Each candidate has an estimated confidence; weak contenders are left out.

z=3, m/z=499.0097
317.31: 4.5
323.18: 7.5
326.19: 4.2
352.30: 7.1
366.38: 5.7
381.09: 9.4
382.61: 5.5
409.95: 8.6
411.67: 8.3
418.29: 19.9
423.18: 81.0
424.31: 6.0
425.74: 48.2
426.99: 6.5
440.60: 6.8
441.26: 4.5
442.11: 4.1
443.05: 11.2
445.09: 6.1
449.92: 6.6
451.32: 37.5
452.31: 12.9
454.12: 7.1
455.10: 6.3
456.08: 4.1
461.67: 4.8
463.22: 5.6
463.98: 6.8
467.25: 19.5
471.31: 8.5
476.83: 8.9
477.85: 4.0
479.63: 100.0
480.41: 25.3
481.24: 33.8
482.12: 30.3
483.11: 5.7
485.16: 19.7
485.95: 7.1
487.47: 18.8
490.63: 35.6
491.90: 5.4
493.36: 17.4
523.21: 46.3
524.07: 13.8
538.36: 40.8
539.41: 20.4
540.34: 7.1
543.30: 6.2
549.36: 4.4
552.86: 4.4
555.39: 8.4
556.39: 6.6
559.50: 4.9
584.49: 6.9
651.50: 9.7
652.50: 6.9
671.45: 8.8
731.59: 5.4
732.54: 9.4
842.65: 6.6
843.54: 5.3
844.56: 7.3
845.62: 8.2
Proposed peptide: (+304.21)-LLSILLSK(+304.21)
How sure: 0.45
Lower-ranked matches: (+304.21)-ILSILLSK(+304.21) (confidence 0.45)
I/L variants: identical fragment masses.
Measured neutral mass: 1494.007 Da
Assigned peaks (first sequence): y1 = 451.32 | y2 = 538.36 | y3 = 651.50 | b1 = 418.29 | b4 = 731.59 | b5 = 844.56 | b5(2+) = 423.18 | b6(2+) = 479.63 | b7(2+) = 523.21 | precursor-H2O(3+) = 493.36 | y1 13C = 452.31

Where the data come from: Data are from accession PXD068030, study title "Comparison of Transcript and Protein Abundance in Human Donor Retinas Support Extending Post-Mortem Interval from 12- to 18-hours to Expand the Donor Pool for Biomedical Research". Organism of origin: Homo sapiens. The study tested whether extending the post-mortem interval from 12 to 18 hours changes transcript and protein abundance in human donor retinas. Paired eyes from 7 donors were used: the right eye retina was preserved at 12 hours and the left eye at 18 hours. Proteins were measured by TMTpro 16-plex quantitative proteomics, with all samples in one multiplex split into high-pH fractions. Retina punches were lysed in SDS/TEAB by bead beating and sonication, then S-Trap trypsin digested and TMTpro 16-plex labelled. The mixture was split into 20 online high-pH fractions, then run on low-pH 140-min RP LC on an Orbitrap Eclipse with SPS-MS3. The sample: material: retina (macular punch inferior to fovea); mixed in multiplex: post-mortem interval 12 h and 18 h, 7 donors; fraction: high pH fraction 50% acetonitrile. The sample was digested using trypsin. Note that the data were acquired on Orbitrap Eclipse with CID fragmentation. Fragments were measured at unit resolution, so match them within 0.5 m/z.